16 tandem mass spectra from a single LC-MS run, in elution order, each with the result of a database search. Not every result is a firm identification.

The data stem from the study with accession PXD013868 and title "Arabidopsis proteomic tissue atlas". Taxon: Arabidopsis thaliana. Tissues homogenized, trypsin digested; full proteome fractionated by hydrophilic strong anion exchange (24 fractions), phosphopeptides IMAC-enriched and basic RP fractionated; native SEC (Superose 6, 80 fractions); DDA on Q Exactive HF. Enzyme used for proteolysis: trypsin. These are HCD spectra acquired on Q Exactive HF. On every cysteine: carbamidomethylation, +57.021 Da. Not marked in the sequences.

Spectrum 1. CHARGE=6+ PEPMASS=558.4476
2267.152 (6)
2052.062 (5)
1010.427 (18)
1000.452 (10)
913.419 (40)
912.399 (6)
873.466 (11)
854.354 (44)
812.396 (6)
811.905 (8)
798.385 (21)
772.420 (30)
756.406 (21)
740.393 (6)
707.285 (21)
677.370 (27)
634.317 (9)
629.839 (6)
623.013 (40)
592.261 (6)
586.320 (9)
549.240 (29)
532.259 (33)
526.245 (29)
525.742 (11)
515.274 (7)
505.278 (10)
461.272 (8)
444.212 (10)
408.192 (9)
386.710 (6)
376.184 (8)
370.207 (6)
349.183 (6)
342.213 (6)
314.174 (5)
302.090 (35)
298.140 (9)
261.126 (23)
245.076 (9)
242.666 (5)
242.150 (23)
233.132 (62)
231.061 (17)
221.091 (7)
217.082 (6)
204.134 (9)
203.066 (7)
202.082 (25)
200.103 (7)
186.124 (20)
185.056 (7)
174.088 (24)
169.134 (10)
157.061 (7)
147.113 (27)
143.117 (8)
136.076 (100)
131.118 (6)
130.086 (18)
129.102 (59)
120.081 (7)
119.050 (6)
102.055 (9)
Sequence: VKNVADDDDDEVYGLGKPQKEEKPVDAATAK isolated at M+1
Match confidence: high
Other contenders: nothing close
Monoisotopic mass: 3343.6420 Da
Backbone bonds with an ion: 8 of 30
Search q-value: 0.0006
Marked peaks: 136.08 is immonium Y; 129.10 is y1-18; 623.01 is y18^3; 772.42 is y8; 677.37 is y19^3; 147.11 is y1; 756.41 is y14^2; 130.09 is y1-17; 102.06 is immonium E; 461.27 is y5; 740.39 is PQKEEK internal; 342.21 is b3; 386.71 is y8^2; 314.17 is b6^2

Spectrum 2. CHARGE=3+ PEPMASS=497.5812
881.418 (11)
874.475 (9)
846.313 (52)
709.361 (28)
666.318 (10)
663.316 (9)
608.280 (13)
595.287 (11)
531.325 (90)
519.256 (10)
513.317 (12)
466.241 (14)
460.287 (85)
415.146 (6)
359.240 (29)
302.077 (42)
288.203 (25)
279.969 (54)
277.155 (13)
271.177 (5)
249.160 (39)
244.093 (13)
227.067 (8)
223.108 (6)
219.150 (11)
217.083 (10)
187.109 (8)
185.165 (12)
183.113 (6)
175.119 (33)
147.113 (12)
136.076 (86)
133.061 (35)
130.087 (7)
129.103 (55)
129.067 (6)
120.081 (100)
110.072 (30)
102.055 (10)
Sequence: DQEDKDDIATALR isolated at M+1
Match confidence: high
Other contenders: nothing close
Monoisotopic mass: 1488.7056 Da
Backbone bonds with an ion: 7 of 12
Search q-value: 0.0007
Marked peaks: 531.33 is y5; 460.29 is y4; 846.31 is b7; 175.12 is y1; 359.24 is y3; 288.20 is y2; 244.09 is b2; 513.32 is y5-18; 102.06 is immonium E; 227.07 is b2-17; 415.15 is b7-17^2; 271.18 is y2-17

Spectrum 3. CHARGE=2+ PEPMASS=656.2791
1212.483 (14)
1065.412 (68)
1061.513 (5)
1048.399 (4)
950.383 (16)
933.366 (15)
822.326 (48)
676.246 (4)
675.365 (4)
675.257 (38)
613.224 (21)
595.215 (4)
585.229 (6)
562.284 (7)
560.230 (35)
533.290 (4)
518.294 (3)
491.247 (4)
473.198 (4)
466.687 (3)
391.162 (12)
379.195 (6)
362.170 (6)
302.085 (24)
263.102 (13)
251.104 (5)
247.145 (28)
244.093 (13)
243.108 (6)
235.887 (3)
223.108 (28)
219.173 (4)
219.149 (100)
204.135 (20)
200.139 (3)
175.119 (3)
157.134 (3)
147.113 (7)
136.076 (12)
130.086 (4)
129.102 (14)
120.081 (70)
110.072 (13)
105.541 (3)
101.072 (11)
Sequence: VFDQFDSN[-17.0265]GDGK
Match confidence: moderate
Other contenders: nothing close
Marked peaks: 219.15 is a2; 120.08 is immonium F; 1065.41 is y10; 822.33 is y8; 675.26 is y7; 560.23 is y6; 247.15 is b2; 204.14 is y2; 950.38 is y9; 933.37 is y9-17; 129.10 is y1-18; 1212.48 is y11; 244.09 is DQ internal; 263.10 is FD internal; 391.16 is FDQ internal; 101.07 is immonium Q; 147.11 is y1; 362.17 is b3; 130.09 is y1-17; 473.20 is y5; 466.69 is y9-18^2

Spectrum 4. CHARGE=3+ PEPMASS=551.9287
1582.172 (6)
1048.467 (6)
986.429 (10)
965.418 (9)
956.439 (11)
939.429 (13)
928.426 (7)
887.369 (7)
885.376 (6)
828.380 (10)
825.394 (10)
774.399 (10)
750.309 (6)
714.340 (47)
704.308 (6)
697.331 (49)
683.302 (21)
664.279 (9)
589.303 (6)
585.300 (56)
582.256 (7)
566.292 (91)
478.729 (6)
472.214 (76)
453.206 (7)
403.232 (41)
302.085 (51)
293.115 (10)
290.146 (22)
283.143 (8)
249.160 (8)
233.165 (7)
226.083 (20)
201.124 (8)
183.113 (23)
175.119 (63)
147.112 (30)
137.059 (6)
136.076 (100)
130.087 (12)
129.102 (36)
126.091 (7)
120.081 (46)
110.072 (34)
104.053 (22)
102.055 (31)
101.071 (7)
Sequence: READIENQMYLDR isolated at M+1
Match confidence: very high
Other contenders: nothing close
Monoisotopic mass: 1651.7624 Da
Backbone bonds with an ion: 9 of 12
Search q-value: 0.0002
Marked peaks: 136.08 is immonium Y; 566.29 is y4; 472.21 is b4; 175.12 is y1; 585.30 is b5; 697.33 is y5; 714.34 is b6; 403.23 is y3; 102.06 is immonium E; 290.15 is y2; 104.05 is immonium M; 939.43 is y7; 956.44 is b8; 828.38 is b7; 825.39 is y6; 101.07 is immonium Q; 478.73 is b8^2

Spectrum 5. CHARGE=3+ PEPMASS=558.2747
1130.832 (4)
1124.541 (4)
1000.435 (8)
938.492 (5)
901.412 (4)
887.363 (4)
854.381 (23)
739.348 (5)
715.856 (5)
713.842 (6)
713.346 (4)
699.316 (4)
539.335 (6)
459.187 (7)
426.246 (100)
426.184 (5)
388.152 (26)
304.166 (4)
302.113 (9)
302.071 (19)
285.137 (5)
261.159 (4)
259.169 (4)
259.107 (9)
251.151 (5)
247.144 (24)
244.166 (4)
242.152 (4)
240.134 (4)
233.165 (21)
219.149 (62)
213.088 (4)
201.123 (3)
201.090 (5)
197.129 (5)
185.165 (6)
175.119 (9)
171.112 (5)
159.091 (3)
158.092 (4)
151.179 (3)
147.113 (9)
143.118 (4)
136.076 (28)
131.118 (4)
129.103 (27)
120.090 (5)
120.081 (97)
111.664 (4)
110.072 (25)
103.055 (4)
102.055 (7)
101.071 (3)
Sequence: FVATEGEDFHLPPGR isolated at M+1
Match confidence: moderate
Other contenders: nothing close
Marked peaks: 426.25 is y4; 120.08 is immonium F; 219.15 is a2; 110.07 is immonium H; 247.14 is b2; 175.12 is y1; 102.06 is immonium E; 539.34 is y5; 713.84 is y13^2+i; 938.49 is y8; 285.14 is FH internal; 171.11 is VA internal; 251.15 is HL internal; 713.35 is y13^2; 158.09 is y1-17; 1124.54 is y10; 143.12 is VA-28 internal

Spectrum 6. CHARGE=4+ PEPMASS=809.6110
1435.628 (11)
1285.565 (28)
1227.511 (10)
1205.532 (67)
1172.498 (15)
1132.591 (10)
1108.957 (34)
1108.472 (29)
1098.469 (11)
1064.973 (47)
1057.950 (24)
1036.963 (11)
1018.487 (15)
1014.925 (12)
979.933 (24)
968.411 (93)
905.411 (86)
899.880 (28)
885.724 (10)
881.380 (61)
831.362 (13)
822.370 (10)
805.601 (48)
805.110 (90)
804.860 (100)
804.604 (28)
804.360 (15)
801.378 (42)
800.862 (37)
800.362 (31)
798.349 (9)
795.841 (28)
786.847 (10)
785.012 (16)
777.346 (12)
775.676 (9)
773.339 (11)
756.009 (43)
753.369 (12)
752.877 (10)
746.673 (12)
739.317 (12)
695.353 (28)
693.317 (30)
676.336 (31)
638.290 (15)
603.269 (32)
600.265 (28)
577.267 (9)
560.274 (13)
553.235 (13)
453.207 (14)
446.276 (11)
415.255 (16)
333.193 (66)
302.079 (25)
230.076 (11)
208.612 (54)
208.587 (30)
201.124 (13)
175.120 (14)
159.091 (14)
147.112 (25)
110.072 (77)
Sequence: RFESGVNDLTSNDHAGEELGHSGMNIMCR isolated at M+2
Match confidence: very high
Other contenders: nothing close
Monoisotopic mass: 3232.4084 Da
Backbone bonds with an ion: 16 of 28
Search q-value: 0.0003
Marked peaks: 804.86 is precursor-17^4; 968.41 is y8; 805.11 is precursor-17^4+i; 905.41 is b8; 110.07 is immonium H; 1205.53 is b23^2; 881.38 is y7; 1064.97 is b20^2; 756.01 is b21^3; 676.34 is b6; 693.32 is y5; 1108.47 is y20^2; 795.84 is y14^2; 899.88 is y16^2; 804.60 is precursor-18^4; 600.27 is y16^3; 1057.95 is y19^2; 979.93 is b18^2; 785.01 is b22^3; 638.29 is y11^2; 1018.49 is b9; 175.12 is y1; 453.21 is b8^2; 560.27 is b10^2; 831.36 is y15^2; 553.24 is y9^2; 739.32 is y20^3; 1435.63 is b13; 230.08 is ND internal; 786.85 is b14^2; 885.72 is b25^3; 822.37 is b15^2; 577.27 is b5

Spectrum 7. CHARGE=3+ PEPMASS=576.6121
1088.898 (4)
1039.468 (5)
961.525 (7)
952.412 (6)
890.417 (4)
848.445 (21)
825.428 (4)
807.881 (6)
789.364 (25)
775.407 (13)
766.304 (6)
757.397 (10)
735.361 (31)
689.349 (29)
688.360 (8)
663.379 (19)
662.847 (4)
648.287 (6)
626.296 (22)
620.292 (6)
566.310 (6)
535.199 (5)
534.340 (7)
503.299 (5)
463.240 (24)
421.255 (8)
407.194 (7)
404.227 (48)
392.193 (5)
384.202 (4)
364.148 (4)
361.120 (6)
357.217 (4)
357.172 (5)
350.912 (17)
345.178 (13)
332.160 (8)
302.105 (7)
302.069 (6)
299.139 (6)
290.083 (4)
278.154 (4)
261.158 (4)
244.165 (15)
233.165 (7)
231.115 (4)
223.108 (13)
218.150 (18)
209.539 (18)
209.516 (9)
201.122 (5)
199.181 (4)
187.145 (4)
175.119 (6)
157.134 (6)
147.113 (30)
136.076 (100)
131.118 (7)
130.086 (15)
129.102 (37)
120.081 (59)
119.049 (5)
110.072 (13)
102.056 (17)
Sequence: KDPAYLSYYYANMK isolated at M+1
Match confidence: very high
Other contenders: nothing close
Monoisotopic mass: 1725.8072 Da
Backbone bonds with an ion: 8 of 13
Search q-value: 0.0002
Marked peaks: 136.08 is immonium Y; 129.10 is y1-18; 147.11 is y1; 789.36 is y6; 463.24 is y4; 626.30 is y5; 130.09 is y1-17; 775.41 is b7; 757.40 is b7-18; 332.16 is PAY internal; 688.36 is b6; 952.41 is y7; 392.19 is y3; 1039.47 is y8; 278.15 is y2

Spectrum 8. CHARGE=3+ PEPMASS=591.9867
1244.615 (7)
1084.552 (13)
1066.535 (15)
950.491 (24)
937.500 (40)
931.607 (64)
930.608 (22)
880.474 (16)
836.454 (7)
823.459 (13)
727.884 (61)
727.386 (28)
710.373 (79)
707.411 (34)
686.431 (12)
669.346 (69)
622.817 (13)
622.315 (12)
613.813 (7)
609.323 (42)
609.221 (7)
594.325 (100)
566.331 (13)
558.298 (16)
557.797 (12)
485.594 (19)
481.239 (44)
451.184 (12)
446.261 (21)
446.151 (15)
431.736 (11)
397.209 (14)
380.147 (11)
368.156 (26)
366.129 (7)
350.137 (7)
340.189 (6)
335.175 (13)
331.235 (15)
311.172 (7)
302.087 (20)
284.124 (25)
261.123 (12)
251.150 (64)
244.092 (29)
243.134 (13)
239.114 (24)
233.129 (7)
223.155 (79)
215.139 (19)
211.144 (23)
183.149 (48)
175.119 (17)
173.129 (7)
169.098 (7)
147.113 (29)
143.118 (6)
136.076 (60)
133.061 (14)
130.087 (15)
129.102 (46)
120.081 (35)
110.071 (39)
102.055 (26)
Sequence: THELLIEGGLTYDAIK isolated at M+1
Match confidence: very high
Other contenders: nothing close
Monoisotopic mass: 1771.9356 Da
Backbone bonds with an ion: 13 of 15
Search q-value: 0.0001
Marked peaks: 594.33 is b5; 710.37 is y6; 136.08 is immonium Y; 129.10 is y1-18; 481.24 is b4; 609.32 is y5; 937.50 is y9; 110.07 is immonium H; 707.41 is b6; 147.11 is y1; 244.09 is EGG internal; 102.06 is immonium E; 368.16 is b3; 239.11 is b2; 950.49 is b9; 446.26 is y4; 215.14 is LT internal; 880.47 is y8; 1066.54 is y10; 331.24 is y3; 130.09 is y1-17; 566.33 is a5; 243.13 is EL internal; 823.46 is y7; 451.18 is TYDA internal; 380.15 is TYD internal; 431.74 is y8-18^2; 350.14 is YDA internal; 836.45 is b7

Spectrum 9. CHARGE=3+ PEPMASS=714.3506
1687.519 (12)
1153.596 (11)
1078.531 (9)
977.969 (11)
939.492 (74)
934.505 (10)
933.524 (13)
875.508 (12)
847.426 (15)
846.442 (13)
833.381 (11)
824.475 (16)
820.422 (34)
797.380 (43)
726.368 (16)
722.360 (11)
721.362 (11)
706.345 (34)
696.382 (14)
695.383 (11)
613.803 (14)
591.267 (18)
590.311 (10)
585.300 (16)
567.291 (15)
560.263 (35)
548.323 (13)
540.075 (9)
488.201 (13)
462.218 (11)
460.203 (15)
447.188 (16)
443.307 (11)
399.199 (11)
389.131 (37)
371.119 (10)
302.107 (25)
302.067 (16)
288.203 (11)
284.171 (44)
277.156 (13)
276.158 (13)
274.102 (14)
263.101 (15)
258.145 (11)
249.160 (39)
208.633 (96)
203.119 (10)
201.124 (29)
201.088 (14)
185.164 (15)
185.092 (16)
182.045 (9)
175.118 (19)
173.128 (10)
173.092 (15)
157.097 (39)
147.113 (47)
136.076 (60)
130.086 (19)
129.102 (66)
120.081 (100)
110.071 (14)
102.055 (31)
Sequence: SPFDLEGDSGSLIVMKGEEK isolated at M+3
Match confidence: very high
Other contenders: nothing close
Monoisotopic mass: 2137.0249 Da
Backbone bonds with an ion: 10 of 19
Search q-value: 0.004
Marked peaks: 120.08 is immonium F; 129.10 is y1-18; 147.11 is y1; 157.10 is a2; 389.13 is EGDS internal; 560.26 is b5; 820.42 is y7; 102.06 is immonium E; 130.09 is y1-17; 447.19 is b4; 185.09 is b2; 846.44 is y16^2; 276.16 is y2; 933.52 is y8; 722.36 is y6+i; 462.22 is y4; 721.36 is y6; 258.15 is y2-18; 590.31 is y5

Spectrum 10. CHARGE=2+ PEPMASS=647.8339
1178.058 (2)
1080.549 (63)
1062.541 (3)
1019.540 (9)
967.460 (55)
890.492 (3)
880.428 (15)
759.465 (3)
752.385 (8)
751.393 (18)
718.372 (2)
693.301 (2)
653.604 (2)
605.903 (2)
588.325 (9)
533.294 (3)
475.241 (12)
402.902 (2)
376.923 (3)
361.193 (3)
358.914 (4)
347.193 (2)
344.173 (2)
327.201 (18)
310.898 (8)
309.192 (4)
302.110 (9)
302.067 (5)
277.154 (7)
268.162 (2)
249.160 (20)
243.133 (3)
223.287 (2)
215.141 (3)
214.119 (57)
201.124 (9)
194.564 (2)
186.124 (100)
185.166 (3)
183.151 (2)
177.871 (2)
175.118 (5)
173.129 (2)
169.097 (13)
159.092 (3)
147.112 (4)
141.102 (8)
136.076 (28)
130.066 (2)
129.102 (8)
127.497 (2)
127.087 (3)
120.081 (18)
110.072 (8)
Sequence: NVLSEYLNWR isolated at M+1
Match confidence: very high
Other contenders: nothing close
Monoisotopic mass: 1292.6513 Da
Backbone bonds with an ion: 8 of 9
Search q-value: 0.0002
Marked peaks: 186.12 is a2; 1080.55 is y8; 214.12 is b2; 967.46 is y7; 136.08 is immonium Y; 249.16 is YL-28 internal; 751.39 is y5; 327.20 is b3; 880.43 is y6; 475.24 is y3; 588.33 is y4; 201.12 is LS internal; 277.15 is YL internal; 175.12 is y1; 309.19 is b3-18; 361.19 is y2; 159.09 is immonium W; 1062.54 is y8-18; 344.17 is y2-17; 173.13 is LS-28 internal

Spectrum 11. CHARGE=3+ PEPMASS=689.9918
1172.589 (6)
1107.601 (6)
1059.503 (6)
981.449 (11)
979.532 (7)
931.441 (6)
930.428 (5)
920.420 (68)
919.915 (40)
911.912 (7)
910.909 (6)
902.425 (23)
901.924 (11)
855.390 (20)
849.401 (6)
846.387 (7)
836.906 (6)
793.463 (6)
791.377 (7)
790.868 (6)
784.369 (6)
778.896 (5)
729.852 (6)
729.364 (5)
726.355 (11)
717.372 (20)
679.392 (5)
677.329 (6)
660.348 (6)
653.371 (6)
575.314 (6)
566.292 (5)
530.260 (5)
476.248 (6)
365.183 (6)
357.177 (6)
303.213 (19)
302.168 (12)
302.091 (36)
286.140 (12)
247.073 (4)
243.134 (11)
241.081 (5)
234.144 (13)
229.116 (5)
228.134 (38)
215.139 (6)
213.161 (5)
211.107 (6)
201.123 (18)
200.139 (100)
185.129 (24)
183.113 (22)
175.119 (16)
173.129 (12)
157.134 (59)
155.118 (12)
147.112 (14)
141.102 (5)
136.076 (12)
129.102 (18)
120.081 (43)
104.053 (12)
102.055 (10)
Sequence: NLEEEVNSLRDELCMSK isolated at M+2
Match confidence: high
Other contenders: nothing close
Monoisotopic mass: 2064.9456 Da
Backbone bonds with an ion: 7 of 16
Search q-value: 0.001
Marked peaks: 200.14 is a2; 920.42 is y15^2+i; 919.92 is y15^2; 228.13 is b2; 855.39 is y14^2; 129.10 is y1-18; 147.11 is y1; 234.14 is y2; 104.05 is immonium M; 726.36 is y12^2; 102.06 is immonium E; 791.38 is y13^2+i; 846.39 is y14-18^2; 910.91 is y15-18^2; 790.87 is y13^2; 357.18 is b3; 211.11 is b2-17; 365.18 is y3

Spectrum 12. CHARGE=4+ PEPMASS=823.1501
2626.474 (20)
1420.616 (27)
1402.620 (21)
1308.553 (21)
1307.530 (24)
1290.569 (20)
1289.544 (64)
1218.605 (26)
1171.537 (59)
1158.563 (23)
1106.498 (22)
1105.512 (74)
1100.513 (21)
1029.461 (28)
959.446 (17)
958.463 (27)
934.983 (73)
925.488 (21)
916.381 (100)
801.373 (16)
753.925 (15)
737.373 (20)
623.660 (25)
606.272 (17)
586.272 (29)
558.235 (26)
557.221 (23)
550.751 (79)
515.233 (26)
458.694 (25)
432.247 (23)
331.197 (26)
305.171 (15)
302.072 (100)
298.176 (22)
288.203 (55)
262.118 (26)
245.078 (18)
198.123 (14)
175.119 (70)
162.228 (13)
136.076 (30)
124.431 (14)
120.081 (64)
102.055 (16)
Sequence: EDFESIREDGELPSLVTAAASLTSSNHTPSK isolated at M+1
Match confidence: high
Other contenders: nothing close
Monoisotopic mass: 3287.5794 Da
Backbone bonds with an ion: 8 of 30
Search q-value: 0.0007
Marked peaks: 934.98 is y19^2; 1289.54 is b11-18; 120.08 is immonium F; 1420.62 is b12; 958.46 is y9; 331.20 is y3; 623.66 is y19^3; 1307.53 is b11; 432.25 is y4; 1158.56 is y11; 298.18 is LPS internal; 1402.62 is b12-18; 1100.51 is b21-18^2; 245.08 is b2; 959.45 is b17^2; 102.06 is a1

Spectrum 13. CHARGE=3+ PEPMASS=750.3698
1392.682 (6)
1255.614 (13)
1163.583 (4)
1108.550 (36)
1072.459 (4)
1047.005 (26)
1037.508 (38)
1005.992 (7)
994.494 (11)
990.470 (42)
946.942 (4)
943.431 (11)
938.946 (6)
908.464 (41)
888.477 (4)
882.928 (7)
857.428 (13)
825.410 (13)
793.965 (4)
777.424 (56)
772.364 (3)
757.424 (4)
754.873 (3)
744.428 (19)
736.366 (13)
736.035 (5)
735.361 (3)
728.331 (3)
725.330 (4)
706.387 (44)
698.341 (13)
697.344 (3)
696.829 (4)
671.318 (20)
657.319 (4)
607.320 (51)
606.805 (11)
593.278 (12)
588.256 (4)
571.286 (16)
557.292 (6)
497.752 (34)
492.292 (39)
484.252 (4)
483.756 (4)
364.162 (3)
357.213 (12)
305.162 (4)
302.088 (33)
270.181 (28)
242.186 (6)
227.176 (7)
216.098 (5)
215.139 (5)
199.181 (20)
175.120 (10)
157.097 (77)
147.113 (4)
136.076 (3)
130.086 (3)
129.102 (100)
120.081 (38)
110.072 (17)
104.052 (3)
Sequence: [+43.0058]-ILSQDKEHFAEMAVDAVFR
Match confidence: high
Other contenders: nothing close
Monoisotopic mass: 2248.0947 Da
Backbone bonds with an ion: 15 of 18
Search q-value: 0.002
Marked peaks: 129.10 is a1; 157.10 is b1; 777.42 is y7; 607.32 is y5; 706.39 is y6; 990.47 is y17^2; 908.46 is y8; 492.29 is y4; 1037.51 is y9; 120.08 is immonium F; 1108.55 is y10; 497.75 is b8^2; 270.18 is b2; 1047.01 is y18^2; 671.32 is b11^2; 110.07 is immonium H; 571.29 is b9^2; 1255.61 is y11; 825.41 is y14^2; 857.43 is b7; 698.34 is y18^3; 357.21 is b3; 606.81 is b10^2; 994.49 is b8; 175.12 is y1; 882.93 is y15^2; 1392.68 is y12; 242.19 is a2; 216.10 is SQ internal; 305.16 is y2-17; 946.94 is y16^2; 772.36 is b13^2; 728.33 is b12-17^2; 104.05 is immonium M

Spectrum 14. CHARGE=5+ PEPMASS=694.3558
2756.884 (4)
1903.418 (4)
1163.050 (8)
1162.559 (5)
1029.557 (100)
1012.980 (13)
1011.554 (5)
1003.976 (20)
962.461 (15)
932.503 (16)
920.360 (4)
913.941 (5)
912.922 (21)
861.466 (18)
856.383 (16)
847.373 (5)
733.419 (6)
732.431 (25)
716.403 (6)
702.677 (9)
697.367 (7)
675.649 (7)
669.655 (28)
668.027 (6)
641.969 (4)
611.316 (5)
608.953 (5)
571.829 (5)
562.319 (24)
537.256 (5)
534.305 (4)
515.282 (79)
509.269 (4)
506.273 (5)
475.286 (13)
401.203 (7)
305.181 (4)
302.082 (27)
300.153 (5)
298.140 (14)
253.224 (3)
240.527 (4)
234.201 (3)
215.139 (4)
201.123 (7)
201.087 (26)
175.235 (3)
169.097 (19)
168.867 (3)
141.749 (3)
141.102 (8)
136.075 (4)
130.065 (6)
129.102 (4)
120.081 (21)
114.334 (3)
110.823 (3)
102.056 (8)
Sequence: AMGTKDVRVDEEFFSLVTVAEIPAEGLSGLGTK isolated at M+1
Match confidence: high
Other contenders: nothing close
Monoisotopic mass: 3465.7701 Da
Backbone bonds with an ion: 8 of 32
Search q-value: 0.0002
Marked peaks: 1029.56 is y11; 515.28 is y11^2; 201.09 is AE internal; 732.43 is y8; 562.32 is y6; 120.08 is immonium F; 169.10 is PA internal; 861.47 is y9; 932.50 is y10; 298.14 is PAE internal; 475.29 is y5; 141.10 is PA-28 internal; 102.06 is immonium E; 201.12 is y4-17^2; 401.20 is TVAE internal; 1011.55 is y11-18; 506.27 is y11-18^2; 300.15 is VAE internal; 571.83 is y12^2; 305.18 is y3; 129.10 is y1-18

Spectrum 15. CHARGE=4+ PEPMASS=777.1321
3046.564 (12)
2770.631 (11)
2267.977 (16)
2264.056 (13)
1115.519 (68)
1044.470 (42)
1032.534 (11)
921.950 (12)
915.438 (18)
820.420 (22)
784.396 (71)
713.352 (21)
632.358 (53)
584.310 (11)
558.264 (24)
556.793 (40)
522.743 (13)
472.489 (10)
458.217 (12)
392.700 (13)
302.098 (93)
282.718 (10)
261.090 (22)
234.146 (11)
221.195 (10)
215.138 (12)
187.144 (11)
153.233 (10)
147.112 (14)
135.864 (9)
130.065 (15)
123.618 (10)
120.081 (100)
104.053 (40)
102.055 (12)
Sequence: RGQLEEAMEAFTTALDIDPM[+15.9949]HVPSLTSK isolated at M+2
Match confidence: high
Other contenders: nothing close
Monoisotopic mass: 3102.5002 Da
Backbone bonds with an ion: 11 of 27
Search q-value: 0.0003
Marked peaks: 120.08 is immonium F; 784.40 is b7; 1115.52 is b10; 632.36 is y6; 1044.47 is b9; 556.79 is y10^2; 104.05 is immonium M; 558.26 is b10^2; 261.09 is ME internal; 820.42 is y15^2; 713.35 is b6; 915.44 is b8; 147.11 is y1; 522.74 is b9^2; 392.70 is b7^2; 102.06 is immonium E; 215.14 is LT internal; 458.22 is b8^2; 234.15 is y2; 584.31 is b5; 187.14 is LT-28 internal

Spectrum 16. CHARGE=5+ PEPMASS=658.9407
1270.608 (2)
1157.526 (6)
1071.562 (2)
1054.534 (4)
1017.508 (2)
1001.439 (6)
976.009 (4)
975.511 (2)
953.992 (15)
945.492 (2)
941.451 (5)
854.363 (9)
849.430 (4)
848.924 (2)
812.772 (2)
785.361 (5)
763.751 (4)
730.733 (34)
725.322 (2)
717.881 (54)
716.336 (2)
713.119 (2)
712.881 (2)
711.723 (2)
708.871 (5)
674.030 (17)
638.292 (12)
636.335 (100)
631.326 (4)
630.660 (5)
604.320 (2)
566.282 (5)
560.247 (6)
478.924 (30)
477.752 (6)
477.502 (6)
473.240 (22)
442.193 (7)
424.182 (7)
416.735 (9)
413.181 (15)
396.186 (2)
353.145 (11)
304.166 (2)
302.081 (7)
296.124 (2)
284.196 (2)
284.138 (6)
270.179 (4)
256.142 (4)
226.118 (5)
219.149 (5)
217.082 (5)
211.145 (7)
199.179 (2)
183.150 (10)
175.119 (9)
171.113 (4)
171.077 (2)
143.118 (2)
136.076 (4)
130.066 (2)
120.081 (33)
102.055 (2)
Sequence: ESPGAPWEFVGLLPLFDPPRHDSAETIRR isolated at M+1
Match confidence: high
Other contenders: nothing close
Monoisotopic mass: 3288.6680 Da
Backbone bonds with an ion: 13 of 28
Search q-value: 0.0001
Marked peaks: 636.34 is y16^3; 717.88 is y12^2; 730.73 is y19^3; 120.08 is immonium F; 478.92 is y12^3; 473.24 is PLFD internal; 674.03 is y17^3; 953.99 is y16^2; 413.18 is PWE internal; 638.29 is PGAPWE internal; 353.15 is b4-18; 183.15 is LP-28 internal; 175.12 is y1; 416.74 is y7^2; 854.36 is b8; 211.15 is LP internal; 424.18 is b5-18; 442.19 is b5; 1001.44 is b9; 560.25 is PWEF internal; 284.14 is PW internal; 1157.53 is b11; 708.87 is y12-18^2; 217.08 is b2; 226.12 is PGA internal; 566.28 is y14^3; 763.75 is y20^3; 256.14 is PW-28 internal; 171.11 is GL internal; 849.43 is y14^2+i; 270.18 is VGL internal; 284.20 is GLL internal; 812.77 is y21^3; 711.72 is y18^3; 1270.61 is b12; 304.17 is FVG internal; 848.92 is y14^2; 716.34 is PWEFVG internal; 143.12 is GL-28 internal; 296.12 is b3-18; 945.49 is y16-17^2; 725.32 is b7; 102.06 is a1